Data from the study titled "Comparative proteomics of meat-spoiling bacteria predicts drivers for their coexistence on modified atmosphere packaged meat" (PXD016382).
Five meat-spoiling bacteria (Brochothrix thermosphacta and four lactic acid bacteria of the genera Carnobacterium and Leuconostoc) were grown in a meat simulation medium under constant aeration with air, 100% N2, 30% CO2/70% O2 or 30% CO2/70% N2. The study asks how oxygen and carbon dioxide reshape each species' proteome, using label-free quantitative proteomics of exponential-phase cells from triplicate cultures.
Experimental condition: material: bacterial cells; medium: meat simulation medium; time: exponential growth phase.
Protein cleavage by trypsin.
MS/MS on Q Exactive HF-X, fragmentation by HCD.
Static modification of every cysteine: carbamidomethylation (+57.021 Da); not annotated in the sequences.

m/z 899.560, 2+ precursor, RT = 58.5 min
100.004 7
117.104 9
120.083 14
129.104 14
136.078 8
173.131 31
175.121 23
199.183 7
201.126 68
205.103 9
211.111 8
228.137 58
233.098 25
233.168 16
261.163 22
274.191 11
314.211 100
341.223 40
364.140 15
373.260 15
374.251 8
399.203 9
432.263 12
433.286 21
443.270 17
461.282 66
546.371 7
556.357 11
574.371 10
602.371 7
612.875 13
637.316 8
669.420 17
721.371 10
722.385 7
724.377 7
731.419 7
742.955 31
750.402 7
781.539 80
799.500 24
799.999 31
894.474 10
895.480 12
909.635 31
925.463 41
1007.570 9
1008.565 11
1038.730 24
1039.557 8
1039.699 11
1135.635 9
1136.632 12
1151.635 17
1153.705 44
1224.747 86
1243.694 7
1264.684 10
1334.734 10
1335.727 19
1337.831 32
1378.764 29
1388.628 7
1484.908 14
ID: SILFIADEKPVLVVVR
Reliability: 0.99
Lower-ranked matches: none close
Modified residues: none | Elemental formula: C85H144N20O22 | Share of listed intensity explained: 62% | Taxon: Carnobacterium maltaromaticum | Observed mass: 1797.105 Da | Residues whose order the peaks leave open: S1-I2, D7-E8, P10-V13
Assigned peaks: 175.12 [y1 +R]; 274.19 [y2 +V]; 373.26 [y3 +V]; 781.54 [y7]; 909.64 [y8 +K]; 1153.71 [y10 +DE]; 1224.75 [y11 +A]; 612.88 [y11++]; 1337.83 [y12 +I]; 669.42 [y12++]; 1484.91 [y13 +F]; 742.96 [y13++]; 799.50 [y14++ +L]; 201.13 [b2 +SI]; 314.21 [b3 +L]; 461.28 [b4 +F]; 574.37 [b5 +I]; 443.27 [b4-H2O]; 556.36 [b5-H2O]; 173.13 [a2]; 433.29 [a4]; 546.37 [a5]; 233.17 [int. LF-CO]; 261.16 [int. LF]; 374.25 [int. ILF]; 120.08 [imm(F)]; 800.00 [y14++ isotope]